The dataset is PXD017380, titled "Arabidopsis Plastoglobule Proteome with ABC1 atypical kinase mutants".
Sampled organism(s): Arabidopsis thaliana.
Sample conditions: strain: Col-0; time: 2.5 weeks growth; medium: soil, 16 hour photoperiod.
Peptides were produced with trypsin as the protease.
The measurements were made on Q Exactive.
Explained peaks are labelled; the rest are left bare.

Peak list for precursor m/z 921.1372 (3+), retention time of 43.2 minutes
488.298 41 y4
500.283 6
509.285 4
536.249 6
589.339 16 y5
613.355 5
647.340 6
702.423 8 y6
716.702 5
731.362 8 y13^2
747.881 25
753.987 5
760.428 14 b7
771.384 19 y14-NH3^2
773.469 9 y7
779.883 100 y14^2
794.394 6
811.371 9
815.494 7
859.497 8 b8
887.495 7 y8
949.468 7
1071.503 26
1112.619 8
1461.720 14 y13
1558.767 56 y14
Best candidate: LFVSLAEVEQSPPDSM(+15.99)QNALTPLMK (90%)
Mods: oxidation on M16 | Elemental formula: C121H197N29O40S2 | Share of listed intensity explained: 70% | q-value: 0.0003 | Neutral mass: 2760.390 Da | Order not fixed by the main ion series: L1-E7, E9-S11, P13-Q17, P22-K25